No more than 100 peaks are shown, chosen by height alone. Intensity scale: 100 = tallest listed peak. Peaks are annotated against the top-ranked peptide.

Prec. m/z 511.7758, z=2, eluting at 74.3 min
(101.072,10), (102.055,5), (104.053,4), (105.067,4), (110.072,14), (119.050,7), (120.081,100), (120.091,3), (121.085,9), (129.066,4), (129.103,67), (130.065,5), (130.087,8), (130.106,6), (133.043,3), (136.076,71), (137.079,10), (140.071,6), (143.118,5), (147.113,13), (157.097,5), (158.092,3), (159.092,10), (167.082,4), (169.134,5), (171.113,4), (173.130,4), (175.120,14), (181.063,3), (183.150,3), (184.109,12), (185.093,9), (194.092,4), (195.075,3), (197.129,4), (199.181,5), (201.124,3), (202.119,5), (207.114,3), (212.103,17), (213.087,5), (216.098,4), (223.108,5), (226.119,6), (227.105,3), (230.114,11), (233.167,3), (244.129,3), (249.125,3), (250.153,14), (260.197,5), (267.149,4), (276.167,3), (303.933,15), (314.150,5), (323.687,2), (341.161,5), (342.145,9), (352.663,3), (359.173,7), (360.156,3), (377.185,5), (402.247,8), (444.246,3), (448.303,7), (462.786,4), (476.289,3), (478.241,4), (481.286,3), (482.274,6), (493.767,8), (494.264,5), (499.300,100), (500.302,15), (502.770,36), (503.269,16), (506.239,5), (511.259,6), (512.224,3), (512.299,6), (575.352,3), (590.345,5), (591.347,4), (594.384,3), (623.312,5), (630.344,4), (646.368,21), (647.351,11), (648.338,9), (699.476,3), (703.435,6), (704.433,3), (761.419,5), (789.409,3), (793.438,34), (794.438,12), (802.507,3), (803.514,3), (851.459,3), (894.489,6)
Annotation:
m/z 175.120: y(1) +R
m/z 402.247: y(4) +GGL
m/z 499.300: y(5) +P
m/z 250.153: y(5)++
m/z 646.368: y(6) +F
m/z 323.687: y(6)++
m/z 793.438: y(7) +F
m/z 894.489: y(8) +T
m/z 230.114: b(2) +QT
m/z 377.185: b(3) +F
m/z 158.092: y(1)-NH3
m/z 482.274: y(5)-NH3
m/z 212.103: b(2)-H2O
m/z 213.087: b(2)-NH3
m/z 359.173: b(3)-H2O
m/z 360.156: b(3)-NH3
m/z 506.239: b(4)-H2O
m/z 101.072: a(1)
m/z 202.119: a(2)
m/z 502.770: prec-H2O++
m/z 143.118: internal GL-CO
m/z 171.113: internal GL
m/z 249.125: internal TF
m/z 120.081: imm. F
m/z 121.085: imm. F iso1
m/z 500.302: y(5) iso1
m/z 503.269: prec-H2O++ iso1
m/z 794.438: y(7) iso1
Putative peptide: QTFFPGGLR (prob. 99%)
Mods: none
Formula: C48H71N13O12
Calculated monoisotopic mass: 1021.5345 Da
Precursor error: +2.5 ppm
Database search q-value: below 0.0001

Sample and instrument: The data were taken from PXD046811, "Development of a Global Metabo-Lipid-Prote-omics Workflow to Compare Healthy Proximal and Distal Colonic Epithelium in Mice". The material is from Mus musculus. Conditions of this sample: genotype: wild type; health: healthy. Digested with trypsin. Instrument used: Q Exactive HF-X. Fragmentation used: HCD.